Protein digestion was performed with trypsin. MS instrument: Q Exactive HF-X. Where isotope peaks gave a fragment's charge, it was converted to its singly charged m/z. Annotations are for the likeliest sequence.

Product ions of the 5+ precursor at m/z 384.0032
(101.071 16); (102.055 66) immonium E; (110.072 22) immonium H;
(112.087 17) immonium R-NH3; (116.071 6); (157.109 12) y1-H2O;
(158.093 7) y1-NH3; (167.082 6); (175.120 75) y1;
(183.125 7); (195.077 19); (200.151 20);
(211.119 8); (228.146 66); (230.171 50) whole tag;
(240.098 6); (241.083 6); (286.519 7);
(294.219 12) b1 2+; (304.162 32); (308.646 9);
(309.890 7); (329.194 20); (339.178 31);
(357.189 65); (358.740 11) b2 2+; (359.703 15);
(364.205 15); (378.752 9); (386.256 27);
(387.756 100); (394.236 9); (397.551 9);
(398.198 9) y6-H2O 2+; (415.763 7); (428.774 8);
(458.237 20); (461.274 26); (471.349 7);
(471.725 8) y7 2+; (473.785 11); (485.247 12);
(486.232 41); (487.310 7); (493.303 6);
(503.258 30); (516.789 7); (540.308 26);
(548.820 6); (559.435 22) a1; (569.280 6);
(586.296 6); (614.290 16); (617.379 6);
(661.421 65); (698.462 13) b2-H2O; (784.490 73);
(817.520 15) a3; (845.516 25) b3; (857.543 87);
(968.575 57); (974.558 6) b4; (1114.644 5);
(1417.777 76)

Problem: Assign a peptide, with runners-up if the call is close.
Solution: (tmt)-K(tmt)EEEEEESHRR, probability 0.99

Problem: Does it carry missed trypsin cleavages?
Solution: 2, on the C-terminal side of K1 and R10.